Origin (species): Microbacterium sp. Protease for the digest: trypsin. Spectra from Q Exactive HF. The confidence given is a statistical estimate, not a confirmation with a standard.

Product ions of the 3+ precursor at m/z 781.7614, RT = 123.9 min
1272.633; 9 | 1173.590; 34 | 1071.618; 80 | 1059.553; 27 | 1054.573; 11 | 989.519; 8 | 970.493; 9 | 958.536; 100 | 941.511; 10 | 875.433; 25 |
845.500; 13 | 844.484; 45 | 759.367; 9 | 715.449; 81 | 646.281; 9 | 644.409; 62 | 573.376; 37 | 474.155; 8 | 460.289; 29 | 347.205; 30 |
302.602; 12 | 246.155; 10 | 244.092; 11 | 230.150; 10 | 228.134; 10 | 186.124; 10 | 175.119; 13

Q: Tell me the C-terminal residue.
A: R, arginine.

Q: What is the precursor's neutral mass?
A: Neutral mass: 2342.262 Da; formula: (m/z − 1.00728) × 3.

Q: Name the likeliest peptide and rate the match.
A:
1. KTPGFTGADLANVLNEAALLTAR - very strong

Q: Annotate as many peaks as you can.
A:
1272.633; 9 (unassigned) | 1173.590; 34 (b12) | 1071.618; 80 (y10) | 1059.553; 27 (b11) | 1054.573; 11 (unassigned) | 989.519; 8 (unassigned) | 970.493; 9 (b10-18) | 958.536; 100 (y9) | 941.511; 10 (y9-17) | 875.433; 25 (b9) |
845.500; 13 (unassigned) | 844.484; 45 (y8) | 759.367; 9 (unassigned) | 715.449; 81 (y7) | 646.281; 9 (unassigned) | 644.409; 62 (y6) | 573.376; 37 (y5) | 474.155; 8 (unassigned) | 460.289; 29 (y4) | 347.205; 30 (y3) |
302.602; 12 (unassigned) | 246.155; 10 (y2) | 244.092; 11 (int(NE)) | 230.150; 10 (b2) | 228.134; 10 (int(LN)) | 186.124; 10 (unassigned) | 175.119; 13 (y1)

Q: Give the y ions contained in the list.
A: y1, y2, y3, y4, y5, y6, y7, y8, y9 and y10.